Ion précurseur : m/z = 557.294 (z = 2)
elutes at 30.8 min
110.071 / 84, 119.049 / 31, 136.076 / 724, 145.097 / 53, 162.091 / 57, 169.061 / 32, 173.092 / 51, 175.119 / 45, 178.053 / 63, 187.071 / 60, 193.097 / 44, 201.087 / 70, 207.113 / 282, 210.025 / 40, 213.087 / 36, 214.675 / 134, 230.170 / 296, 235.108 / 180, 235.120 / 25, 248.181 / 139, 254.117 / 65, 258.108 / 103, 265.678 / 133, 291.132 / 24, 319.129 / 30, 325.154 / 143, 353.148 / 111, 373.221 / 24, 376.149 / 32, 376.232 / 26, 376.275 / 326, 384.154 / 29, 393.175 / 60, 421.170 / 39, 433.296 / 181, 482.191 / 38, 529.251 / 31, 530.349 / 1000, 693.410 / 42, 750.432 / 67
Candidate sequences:
1) YAEGYPGK[TMT6plex]	0.99
Mods: a TMT 6/10/11-plex tag on K8 | Theoretical neutral mass: 1112.5705 Da | Backbone bonds with an ion: 6 of 7 | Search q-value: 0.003 | Neutral mass: 1112.573 Da | Residues the ladder does not order: Y1-A2
Ions assigned: y1 376.275; y2 433.296; y3 530.349; y4 693.410; y5 750.432; b2 235.108; b4 421.170; a2 207.113; a4 393.175; internal EG-H2O 169.061; internal AE-CO 173.092; internal EG 187.071; internal AE 201.087; internal AEG 258.108; imm. Y 136.076; intact tag 230.170

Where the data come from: Enzymatic digestion was performed using trypsin.